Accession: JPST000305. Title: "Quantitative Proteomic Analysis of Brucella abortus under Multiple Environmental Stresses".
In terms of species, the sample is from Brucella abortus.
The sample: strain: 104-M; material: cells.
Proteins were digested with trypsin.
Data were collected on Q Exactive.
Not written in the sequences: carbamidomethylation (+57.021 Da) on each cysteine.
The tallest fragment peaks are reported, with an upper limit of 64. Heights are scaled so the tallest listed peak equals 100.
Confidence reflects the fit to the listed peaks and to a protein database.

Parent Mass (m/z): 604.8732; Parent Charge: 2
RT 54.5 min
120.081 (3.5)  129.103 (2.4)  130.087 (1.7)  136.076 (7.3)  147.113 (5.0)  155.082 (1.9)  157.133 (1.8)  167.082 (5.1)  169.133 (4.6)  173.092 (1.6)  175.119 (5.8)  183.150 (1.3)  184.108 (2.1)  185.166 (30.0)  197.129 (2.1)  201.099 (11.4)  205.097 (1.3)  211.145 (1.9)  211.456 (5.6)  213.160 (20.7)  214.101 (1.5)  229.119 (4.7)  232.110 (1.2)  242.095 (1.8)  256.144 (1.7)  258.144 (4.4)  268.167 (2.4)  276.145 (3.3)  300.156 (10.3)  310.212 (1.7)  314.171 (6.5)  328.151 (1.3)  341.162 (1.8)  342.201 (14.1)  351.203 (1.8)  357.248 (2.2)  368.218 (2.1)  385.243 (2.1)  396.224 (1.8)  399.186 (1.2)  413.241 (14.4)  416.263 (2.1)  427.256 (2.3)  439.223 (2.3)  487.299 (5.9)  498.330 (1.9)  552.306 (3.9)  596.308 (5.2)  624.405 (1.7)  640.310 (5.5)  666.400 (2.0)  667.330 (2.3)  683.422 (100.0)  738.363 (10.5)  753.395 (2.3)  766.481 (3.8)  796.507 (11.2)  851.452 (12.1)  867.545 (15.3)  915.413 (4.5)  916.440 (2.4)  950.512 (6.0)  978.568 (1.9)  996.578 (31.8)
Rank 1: LVEALPVAGALR (near certain, 99%)
Formula: C55H97N15O15 | Monoisotopic mass: 1207.7289 Da | Source protein: Ribonuclease R (rnr, Q578A4) | Protein positions: 730-741 | Stretches of unproven order: L1-V2, P6-V7, G9-L11
Identified fragments: y1+ 175.119, y4+ 416.263, y5+ 487.299, y7+ 683.422, y8+ 796.507, y9+ 867.545, y10+ 996.578, b2+ 213.160, b3+ 342.201, b4+ 413.241, y7-NH3+ 666.400, y10-H2O+ 978.568, a2+ 185.166, a4+ 385.243, int. PV-CO 169.133, int. LP-CO 183.150, int. PV 197.129, int. LP 211.145, int. VE 229.119, int. PVA 268.167, int. VEA 300.156, int. LPV 310.212, int. EAL 314.171, int. PVAGA 396.224